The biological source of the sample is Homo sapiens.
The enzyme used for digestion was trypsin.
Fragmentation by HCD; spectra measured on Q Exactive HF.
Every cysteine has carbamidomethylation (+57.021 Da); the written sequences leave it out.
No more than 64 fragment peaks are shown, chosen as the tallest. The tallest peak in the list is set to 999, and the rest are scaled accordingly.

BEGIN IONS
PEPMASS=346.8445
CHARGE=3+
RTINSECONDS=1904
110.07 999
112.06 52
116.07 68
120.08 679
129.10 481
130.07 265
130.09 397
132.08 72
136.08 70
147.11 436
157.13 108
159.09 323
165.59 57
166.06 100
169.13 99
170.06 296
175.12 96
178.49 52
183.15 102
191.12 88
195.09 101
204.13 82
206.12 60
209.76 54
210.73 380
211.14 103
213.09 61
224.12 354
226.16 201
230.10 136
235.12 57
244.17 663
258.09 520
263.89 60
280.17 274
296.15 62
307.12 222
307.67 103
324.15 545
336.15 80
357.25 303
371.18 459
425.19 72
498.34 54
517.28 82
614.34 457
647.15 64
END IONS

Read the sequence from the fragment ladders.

Converting the precursor at m/z 346.8445 (3+) to neutral mass gives 1037.512 Da.

y fragments, read from the C-terminus, starting with one water and one proton (19.018):
y1 147.11: +128.09 = K
y2 244.17: +97.06 = P
y3 357.25: +113.08 = L/I
y4 517.28: +160.03 = C(+57.02)
y5 614.34: +97.06 = P
Step from the final y ion to the whole peptide (MH+): 424.18 = a gap that this step does not resolve

Partial sequence: [424.18 Da]PCLPK. Any L could be I.

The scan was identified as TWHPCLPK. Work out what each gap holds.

424.18: TWH, 424.186 by calculation
The whole peptide comes to 1037.512 Da, against 1037.512 measured.

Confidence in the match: very high, 99%
Identified fragments:
147.11  y(1) +K
244.17  y(2) +P
357.25  y(3) +L
517.28  y(4) +C
614.34  y(5) +P
307.67  y(5)(2+)
425.19  b(3) +TWH
129.10  y(1)-H2O
130.09  y(1)-NH3
226.16  y(2)-H2O
371.18  internal PCL
110.07  immonium H
159.09  immonium W